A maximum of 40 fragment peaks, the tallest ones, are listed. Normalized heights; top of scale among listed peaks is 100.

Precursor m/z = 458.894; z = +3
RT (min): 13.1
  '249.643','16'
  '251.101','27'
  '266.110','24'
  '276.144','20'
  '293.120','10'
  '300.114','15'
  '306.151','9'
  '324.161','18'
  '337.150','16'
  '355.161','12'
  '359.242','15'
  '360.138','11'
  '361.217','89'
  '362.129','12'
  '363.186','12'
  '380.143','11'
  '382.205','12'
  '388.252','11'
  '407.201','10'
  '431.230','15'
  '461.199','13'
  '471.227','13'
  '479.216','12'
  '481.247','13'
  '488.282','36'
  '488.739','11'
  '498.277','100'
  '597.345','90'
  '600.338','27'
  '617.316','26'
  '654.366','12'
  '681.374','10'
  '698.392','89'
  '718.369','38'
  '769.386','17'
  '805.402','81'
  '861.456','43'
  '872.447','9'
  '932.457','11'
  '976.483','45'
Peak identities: [(361.22, "y3"), (498.28, "y4"), (249.64, "y4^2"), (597.35, "y5"), (698.39, "y6"), (861.46, "y7"), (431.23, "y7^2"), (976.48, "y8"), (481.25, "y4-NH3"), (380.14, "internal DYT"), (479.22, "internal VDYT")]
Likeliest peptide: ANNVDYTVHSVR, confident
Matched intensity: 49% | Cleavages seen: 6 of 11 | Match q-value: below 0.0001 | From protein: Tripeptidyl-peptidase 2 (Tpp2, Q64514) | Order taken from the database: A1-V4, S10-R12

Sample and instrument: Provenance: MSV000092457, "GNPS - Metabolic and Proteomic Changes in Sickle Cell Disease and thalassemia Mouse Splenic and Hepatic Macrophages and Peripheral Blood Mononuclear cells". The sample originates from Mus musculus. The sample: material: spleen macrophages; health: beta-thalassemia; genotype: Hbbth3/+ (heterozygous beta1/beta2 globin deletion). Peptides were generated by digestion with trypsin. Acquisition was done on timsTOF Pro 2.